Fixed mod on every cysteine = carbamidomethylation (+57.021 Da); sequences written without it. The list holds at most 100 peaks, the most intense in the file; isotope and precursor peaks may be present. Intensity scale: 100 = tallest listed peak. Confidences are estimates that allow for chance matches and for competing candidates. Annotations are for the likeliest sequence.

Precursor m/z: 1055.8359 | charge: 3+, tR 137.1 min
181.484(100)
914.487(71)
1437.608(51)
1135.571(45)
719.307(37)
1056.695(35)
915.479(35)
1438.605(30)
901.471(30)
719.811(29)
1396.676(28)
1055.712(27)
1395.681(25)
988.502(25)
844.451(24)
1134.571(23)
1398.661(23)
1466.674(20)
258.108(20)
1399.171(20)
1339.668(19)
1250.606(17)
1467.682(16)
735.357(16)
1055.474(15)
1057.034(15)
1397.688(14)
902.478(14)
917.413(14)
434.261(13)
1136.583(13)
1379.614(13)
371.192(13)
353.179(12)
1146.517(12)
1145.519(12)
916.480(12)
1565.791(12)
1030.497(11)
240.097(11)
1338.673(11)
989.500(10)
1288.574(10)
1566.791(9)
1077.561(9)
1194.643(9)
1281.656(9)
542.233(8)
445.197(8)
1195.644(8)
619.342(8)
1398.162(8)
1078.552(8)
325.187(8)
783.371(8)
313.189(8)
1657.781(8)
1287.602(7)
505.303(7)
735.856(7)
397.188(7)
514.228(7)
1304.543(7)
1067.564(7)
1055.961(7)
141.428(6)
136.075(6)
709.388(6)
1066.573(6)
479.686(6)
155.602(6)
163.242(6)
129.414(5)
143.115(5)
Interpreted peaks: 240.097 b2-H2O | 258.108 b2 | 353.179 b3-H2O | 371.192 b3 | 434.261 y4 | 505.303 y5 | 619.342 y6 | 783.371 b7 | 844.451 y8 | 901.471 y9 | 902.478 y9 13C | 988.502 y10 | 989.500 y10 13C | 1135.571 y11 | 1136.583 y11 13C | 1250.606 y12 | 1287.602 b11 | 1398.162 y26²⁺ | 1398.661 y26²⁺ 13C | 1399.171 y26²⁺ 13C2 | 1466.674 y14 | 1467.682 y14 13C
What it could be:
* EQLPPMSEDFLLDALSEDFSGPQNASSLK, probability 0.90
Elemental formula: C138H213N33O50S
Calculated monoisotopic mass: 3164.4860 Da
Error: -0.0 ppm
Bond coverage: 13 of 28
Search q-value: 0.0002
Protein match: Calpastatin (CAST, P20810)
Taxon: Homo sapiens

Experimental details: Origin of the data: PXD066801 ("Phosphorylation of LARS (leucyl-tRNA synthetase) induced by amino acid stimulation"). This sample is of Homo sapiens origin. Digestion: trypsin. Data acquired on Orbitrap Eclipse.